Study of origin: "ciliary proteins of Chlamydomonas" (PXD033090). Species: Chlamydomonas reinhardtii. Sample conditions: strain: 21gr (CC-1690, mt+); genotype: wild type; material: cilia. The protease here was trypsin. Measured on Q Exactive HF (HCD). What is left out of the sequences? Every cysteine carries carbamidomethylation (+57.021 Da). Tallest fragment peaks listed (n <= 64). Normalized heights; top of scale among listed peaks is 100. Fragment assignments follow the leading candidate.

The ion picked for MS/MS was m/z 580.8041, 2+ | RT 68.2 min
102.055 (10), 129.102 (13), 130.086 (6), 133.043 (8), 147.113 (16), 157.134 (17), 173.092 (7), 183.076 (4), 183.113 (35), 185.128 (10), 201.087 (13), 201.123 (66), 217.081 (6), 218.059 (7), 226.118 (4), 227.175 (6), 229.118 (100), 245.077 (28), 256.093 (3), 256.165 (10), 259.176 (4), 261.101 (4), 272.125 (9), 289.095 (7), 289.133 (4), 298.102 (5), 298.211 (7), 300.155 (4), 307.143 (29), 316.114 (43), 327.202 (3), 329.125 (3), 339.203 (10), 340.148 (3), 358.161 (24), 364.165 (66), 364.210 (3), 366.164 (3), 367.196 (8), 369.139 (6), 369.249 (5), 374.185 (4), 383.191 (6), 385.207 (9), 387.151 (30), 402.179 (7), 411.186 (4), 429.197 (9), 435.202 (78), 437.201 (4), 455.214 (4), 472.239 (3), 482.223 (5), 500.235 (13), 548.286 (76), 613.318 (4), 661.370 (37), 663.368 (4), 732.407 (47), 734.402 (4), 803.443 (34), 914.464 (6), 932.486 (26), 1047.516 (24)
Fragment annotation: 147.113 (y1 +K); 307.143 (y2 +C); 364.165 (y3 +G); 435.202 (y4 +A); 548.286 (y5 +L); 661.370 (y6 +I); 732.407 (y7 +A); 803.443 (y8 +A); 932.486 (y9 +E); 1047.516 (y10 +D); 229.118 (b2 +LD); 358.161 (b3 +E); 429.197 (b4 +A); 500.235 (b5 +A); 613.318 (b6 +I); 129.102 (y1-18); 130.086 (y1-17); 289.133 (y2-18); 340.148 (b3-18); 411.186 (b4-18); 482.223 (b5-18); 201.123 (a2); 472.239 (a5); 157.134 (int AI-28); 173.092 (int EA-28); 183.076 (int EA-18); 185.128 (int AI); 201.087 (int EA); 217.081 (int DE-28); 218.059 (int GC); 227.175 (int IL); 245.077 (int DE); 256.165 (int AAI); 272.125 (int EAA); 289.095 (int AGC); 298.102 (int DEA-18); 298.211 (int AIL); 316.114 (int DEA); 369.249 (int AAIL); 385.207 (int EAAI); 387.151 (int DEAA); 402.179 (int LAGC); 102.055 (imm. E); 133.043 (imm. C(cam))
Proposed sequence: LDEAAILAGCK [0.99]
Modifications: only the fixed ones | Formula: C49H85N13O17S | Explained intensity: 88% | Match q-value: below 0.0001